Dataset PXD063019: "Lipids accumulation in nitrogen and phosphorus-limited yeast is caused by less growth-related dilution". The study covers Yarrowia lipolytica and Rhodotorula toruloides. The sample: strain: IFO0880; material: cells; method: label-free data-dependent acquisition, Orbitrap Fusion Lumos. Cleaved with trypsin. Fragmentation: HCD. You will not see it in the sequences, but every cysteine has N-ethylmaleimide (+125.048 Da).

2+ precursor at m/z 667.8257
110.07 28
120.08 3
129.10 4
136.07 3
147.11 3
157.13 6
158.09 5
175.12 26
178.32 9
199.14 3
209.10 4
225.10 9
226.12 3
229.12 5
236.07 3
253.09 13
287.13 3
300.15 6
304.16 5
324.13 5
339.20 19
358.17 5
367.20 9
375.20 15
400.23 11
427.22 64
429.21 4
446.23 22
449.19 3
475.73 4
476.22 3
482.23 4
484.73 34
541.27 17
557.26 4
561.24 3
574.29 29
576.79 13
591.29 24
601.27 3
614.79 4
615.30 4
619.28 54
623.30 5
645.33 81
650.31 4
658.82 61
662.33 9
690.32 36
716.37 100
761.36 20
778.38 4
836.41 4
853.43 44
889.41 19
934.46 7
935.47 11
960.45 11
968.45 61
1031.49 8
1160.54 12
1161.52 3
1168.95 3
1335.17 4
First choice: (pyro)-QAAIDHAAQAAER [confident]
PTMs: cyclisation to pyroglutamate on the N-terminus
Mass error: -0.5 ppm
Bond coverage: 11 of 12
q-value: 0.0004
Peak assignments: 110.07: imm H | 158.09: y1-NH3+ | 175.12: y1+ | 209.10: int HA | 225.10: int DH-CO | 226.12: a3+ | 229.12: int ID | 253.09: int DH | 287.13: y2-NH3+ | 304.16: y2+ | 324.13: int DHA | 339.20: a4+ | 358.17: y3-NH3+ | 367.20: b4+ | 375.20: y3+ | 427.22: y8++ | 429.21: y4-NH3+ | 446.23: y4+ | 476.22: y9-NH3++ | 482.23: b5+ | 484.73: y9++ | 541.27: y10++ | 557.26: y5-NH3+ | 574.29: y5+ | 576.79: y11++ | 591.29: a6+ | 601.27: b6-H2O+ | 619.28: b6+ | 645.33: y6+ | 658.82: prec-H2O++ | 662.33: a7+ | 690.32: b7+ | 716.37: y7+ | 761.36: b8+ | 853.43: y8+ | 889.41: b9+ | 960.45: b10+ | 968.45: y9+ | 1031.49: b11+ | 1160.54: b12+